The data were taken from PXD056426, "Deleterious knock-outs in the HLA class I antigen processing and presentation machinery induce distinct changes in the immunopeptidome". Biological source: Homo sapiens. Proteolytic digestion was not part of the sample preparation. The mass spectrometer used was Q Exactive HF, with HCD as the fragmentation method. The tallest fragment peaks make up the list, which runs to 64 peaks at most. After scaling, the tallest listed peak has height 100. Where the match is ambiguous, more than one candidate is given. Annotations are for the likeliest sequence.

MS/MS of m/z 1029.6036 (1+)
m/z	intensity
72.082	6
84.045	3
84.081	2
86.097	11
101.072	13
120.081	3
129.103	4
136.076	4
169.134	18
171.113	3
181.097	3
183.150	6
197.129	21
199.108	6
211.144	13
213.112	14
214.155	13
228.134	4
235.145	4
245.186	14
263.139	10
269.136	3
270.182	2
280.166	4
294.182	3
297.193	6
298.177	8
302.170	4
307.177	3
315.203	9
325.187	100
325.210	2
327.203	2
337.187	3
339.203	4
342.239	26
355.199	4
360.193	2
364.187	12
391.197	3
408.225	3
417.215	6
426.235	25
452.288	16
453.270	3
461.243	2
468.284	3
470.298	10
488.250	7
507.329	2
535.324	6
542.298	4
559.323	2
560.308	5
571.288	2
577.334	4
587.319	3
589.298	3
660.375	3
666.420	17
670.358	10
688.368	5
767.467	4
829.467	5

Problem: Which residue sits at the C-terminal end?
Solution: Leucine or isoleucine, symbol L/I.

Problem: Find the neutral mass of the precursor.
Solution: Evaluating 1 × (m/z − 1.00728) gives 1028.596 Da.

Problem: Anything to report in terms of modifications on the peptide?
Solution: No modifications to list.

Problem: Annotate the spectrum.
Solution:
245.186	y2
342.239	y3
470.298	y4
666.420	y6
767.467	y7
263.139	b2
364.187	b3
461.243	b4
560.308	b5
688.368	b6
452.288	y4-H2O
453.270	y4-NH3
542.298	b5-H2O
670.358	b6-H2O
235.145	a2
660.375	a6
280.166	internal-VTP-H2O
298.177	internal-VTP
325.187	internal-PVQ
339.203	internal-QPL
426.235	internal-TPVQ
535.324	internal-PVQPL
72.082	imm(V)
84.045	imm(Q-NH3)
86.097	imm(L/I)
101.072	imm(Q)
136.076	imm(Y)

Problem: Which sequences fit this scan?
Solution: YVTPVQPLL (confidence 99%)

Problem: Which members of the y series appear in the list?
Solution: y2, y3, y4, y6 and y7.

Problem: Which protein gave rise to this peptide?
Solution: Terminal nucleotidyltransferase 5B (TENT5B, Q96A09), residues 406 to 414.

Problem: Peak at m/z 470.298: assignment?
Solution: m/z 470.298 is y4: the last 4 residues (QPLL), charge 1+.